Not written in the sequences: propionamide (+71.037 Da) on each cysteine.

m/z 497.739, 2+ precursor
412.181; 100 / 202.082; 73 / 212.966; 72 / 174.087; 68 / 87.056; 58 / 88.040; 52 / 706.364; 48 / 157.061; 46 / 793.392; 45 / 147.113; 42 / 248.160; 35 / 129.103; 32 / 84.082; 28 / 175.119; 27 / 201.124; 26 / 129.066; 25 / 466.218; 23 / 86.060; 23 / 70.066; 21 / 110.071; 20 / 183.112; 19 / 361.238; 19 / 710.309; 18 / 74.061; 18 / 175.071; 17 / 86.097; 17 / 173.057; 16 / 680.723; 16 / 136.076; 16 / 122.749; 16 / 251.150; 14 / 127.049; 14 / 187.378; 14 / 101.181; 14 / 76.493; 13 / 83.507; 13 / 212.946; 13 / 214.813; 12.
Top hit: NSSSEELTK (confidence 99%)
Modified residues: none | Formula: C39H67N11O19 | Calculated mass: 993.4615 Da | Backbone bonds with an ion: 4 of 8 | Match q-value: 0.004 | Protein's organism: Bos taurus | Precursor neutral mass: 993.463 Da | Order taken from the database: N1-S2, S4-L7
Ion assignments:
147.11: y1
248.16: y2
706.36: y6
793.39: y7
202.08: b2
129.10: y1-H2O
87.06: a1
174.09: a2
74.06: T immonium
84.08: K-NH3 immonium
86.10: L/I immonium

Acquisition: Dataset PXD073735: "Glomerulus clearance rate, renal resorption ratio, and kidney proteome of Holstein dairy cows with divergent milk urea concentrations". Source species: Bos taurus. Sample details: strain: German Holstein; material: kidney cortex and medulla; medium: total mixed ration, 15% crude protein. Proteolysis: trypsin. MS used: Q Exactive HF.